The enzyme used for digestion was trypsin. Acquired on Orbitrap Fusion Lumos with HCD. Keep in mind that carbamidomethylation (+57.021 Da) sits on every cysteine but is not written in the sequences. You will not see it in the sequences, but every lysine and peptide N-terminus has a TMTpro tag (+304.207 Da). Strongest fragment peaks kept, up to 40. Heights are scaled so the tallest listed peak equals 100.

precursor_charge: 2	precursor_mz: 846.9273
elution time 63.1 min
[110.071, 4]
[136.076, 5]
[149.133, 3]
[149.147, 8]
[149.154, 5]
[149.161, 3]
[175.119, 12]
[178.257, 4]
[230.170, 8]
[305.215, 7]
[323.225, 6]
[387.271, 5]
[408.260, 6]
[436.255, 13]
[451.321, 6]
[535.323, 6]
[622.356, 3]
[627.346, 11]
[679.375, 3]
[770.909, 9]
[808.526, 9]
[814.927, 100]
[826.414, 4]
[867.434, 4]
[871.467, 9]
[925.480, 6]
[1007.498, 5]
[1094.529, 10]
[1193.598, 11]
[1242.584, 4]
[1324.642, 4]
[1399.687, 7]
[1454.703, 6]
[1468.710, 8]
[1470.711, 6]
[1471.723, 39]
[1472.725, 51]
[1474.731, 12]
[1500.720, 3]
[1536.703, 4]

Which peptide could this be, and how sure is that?
MVSGM[Oxidation]YMGELVR - high, 99%

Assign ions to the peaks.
{"175.119": "y1", "387.271": "y3", "867.434": "y7", "436.255": "b1", "535.323": "b2", "622.356": "b3", "679.375": "b4", "826.414": "b5", "1007.498": "y9-CH4SO", "1094.529": "y10-CH4SO", "1193.598": "y11-CH4SO", "925.480": "b6-CH4SO", "1242.584": "b9-CH4SO", "1500.720": "b11-H2O", "408.260": "a1", "814.927": "precursor-CH4SO^2+", "136.076": "Y immonium", "305.215": "tag ion"}

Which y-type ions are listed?
y1, y3 and y7.

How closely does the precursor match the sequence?
From the calculated m/z, 846.9258, an error of +1.8 ppm follows.

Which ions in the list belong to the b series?
b1, b2, b3, b4 and b5.

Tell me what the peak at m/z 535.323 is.
Identity of m/z 535.323: b2 - the first 2 residues (MV), charge 1+.